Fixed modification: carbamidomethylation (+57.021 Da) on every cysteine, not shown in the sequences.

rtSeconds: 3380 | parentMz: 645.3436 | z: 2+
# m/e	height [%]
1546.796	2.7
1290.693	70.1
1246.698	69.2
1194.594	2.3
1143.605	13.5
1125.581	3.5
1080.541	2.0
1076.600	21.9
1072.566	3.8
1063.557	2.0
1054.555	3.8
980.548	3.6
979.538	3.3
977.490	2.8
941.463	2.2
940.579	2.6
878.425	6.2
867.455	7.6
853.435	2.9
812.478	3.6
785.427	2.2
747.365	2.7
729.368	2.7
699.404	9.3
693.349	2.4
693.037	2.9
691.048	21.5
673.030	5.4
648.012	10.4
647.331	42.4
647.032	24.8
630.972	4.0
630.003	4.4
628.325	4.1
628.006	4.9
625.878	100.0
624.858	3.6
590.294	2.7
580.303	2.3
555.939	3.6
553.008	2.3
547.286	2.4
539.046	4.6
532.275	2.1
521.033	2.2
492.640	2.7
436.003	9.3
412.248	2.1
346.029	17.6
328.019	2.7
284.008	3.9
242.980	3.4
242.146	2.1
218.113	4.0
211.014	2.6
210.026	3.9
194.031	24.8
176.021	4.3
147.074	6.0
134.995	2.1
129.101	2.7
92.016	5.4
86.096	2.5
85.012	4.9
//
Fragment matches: y1 (147.074), y2 (218.113), y7 (693.349), y9 (878.425), y10 (977.490), b3 (242.146), b5 (412.248), b9 (785.427), b12 (1072.566), b13 (1143.605), b7-NH3 (580.303), b11-H2O (941.463), b12-H2O (1054.555), b13-H2O (1125.581), imm(L/I) (86.096)
Suggested sequence: AGLAVGQSTSSLAQ (high)
Formula: C53H92N16O21; Calculated monoisotopic mass: 1288.6623 Da; Error: +8.0 ppm; Share of listed intensity explained: 10%; Bonds covered: 7 of 13; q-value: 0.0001; Precursor neutral mass: 1288.673 Da; Stretches of unproven order: A1-L3, G6-Q7, S8-T9, S10-L12

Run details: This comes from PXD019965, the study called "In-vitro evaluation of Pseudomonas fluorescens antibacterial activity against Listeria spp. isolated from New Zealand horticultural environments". Species: Pseudomonas fluorescens. Cultures grown 24 h in BHI broth, pelleted; whole-cell lysates urea-denatured, cysteines alkylated with iodoacetamide, trypsin digested; nanoLC-MS/MS on TripleTOF 6600 with information-dependent acquisition, ProteinPilot search against UniProt P. fluorescens. Protease: trypsin. The mass spectrometer was TripleTOF 6600.